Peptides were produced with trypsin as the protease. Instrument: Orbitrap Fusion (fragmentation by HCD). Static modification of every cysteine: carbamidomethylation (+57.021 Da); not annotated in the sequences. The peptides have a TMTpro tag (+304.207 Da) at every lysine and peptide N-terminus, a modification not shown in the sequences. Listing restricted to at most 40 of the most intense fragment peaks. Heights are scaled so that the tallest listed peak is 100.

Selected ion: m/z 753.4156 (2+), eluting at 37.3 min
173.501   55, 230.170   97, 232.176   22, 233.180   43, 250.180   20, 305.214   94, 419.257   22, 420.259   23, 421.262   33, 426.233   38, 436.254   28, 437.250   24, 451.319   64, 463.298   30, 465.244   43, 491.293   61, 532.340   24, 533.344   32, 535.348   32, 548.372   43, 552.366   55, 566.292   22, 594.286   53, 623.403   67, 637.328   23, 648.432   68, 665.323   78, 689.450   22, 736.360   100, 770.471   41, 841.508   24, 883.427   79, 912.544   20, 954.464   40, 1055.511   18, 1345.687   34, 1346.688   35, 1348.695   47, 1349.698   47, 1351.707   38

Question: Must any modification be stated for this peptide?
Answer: No modifications to list.

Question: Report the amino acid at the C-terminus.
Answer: The residue is lysine (K).

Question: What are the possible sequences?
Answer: CEAAFATK - 99%

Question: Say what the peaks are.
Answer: tag ion 305.214 | y5++ 421.262 | a1 437.250 | y1 451.319 | b1 465.244 | y2 552.366 | a2 566.292 | b2 594.286 | y3 623.403 | a3 637.328 | b3 665.323 | b4 736.360 | y4 770.471 | y5 841.508 | b5 883.427 | y6 912.544 | b6 954.464 | b7 1055.511